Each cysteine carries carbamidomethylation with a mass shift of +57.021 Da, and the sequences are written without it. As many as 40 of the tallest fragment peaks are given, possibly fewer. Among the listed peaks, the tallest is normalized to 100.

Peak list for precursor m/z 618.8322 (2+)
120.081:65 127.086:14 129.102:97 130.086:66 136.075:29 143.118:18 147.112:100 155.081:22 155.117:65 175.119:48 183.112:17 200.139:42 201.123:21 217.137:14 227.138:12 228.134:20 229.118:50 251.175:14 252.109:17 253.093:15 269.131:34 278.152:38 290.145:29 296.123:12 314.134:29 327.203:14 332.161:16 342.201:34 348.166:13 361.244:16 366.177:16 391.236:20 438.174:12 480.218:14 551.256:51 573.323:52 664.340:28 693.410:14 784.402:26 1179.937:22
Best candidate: LDHNALPDTLK, probability 99%
Chemical formula: C54H89N15O18 | Theoretical neutral mass: 1235.6510 Da | Error: -0.9 ppm | Cleavages seen: 7 of 10 | Protein match: Integrin beta-2 (ITGB2, P05107) | Protein positions: 369-379 | Taxon: Homo sapiens
Identified fragments:
* 129.10 = y(1)-H2O
* 130.09 = y(1)-NH3
* 147.11 = y(1)
* 201.12 = a(2)
* 229.12 = b(2)
* 296.12 = int(PDT-H2O)
* 314.13 = int(PDT)
* 348.17 = b(3)-H2O
* 361.24 = y(3)
* 366.18 = b(3)
* 438.17 = int(DHNA)
* 480.22 = b(4)
* 551.26 = b(5)
* 573.32 = y(5)
* 664.34 = b(6)

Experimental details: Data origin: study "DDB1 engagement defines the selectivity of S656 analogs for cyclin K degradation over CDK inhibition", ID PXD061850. Source species: Homo sapiens. The study characterises S656, a molecular glue degrader that drives CRL4-dependent degradation of cyclin K, found in a phenotypic screen of primary acute myeloid leukemia specimens. Whole-proteome mass spectrometry compared OCI-AML5 cells treated for 5 hours with 8 µM S656 or DMSO vehicle in biological triplicate. OCI-AML5 cells treated with DMSO or 8 µM S656 for 5 h, lysed in Triton X-100 buffer, trypsin digested; Q Exactive HF with FAIMS stepping six compensation voltages, m/z 540-661 window; PEAKS X Pro and DEP analysis. Sample details: strain: OCI-AML5; material: cells. Enzyme used for proteolysis: trypsin. Recorded with HCD fragmentation (instrument: Q Exactive HF).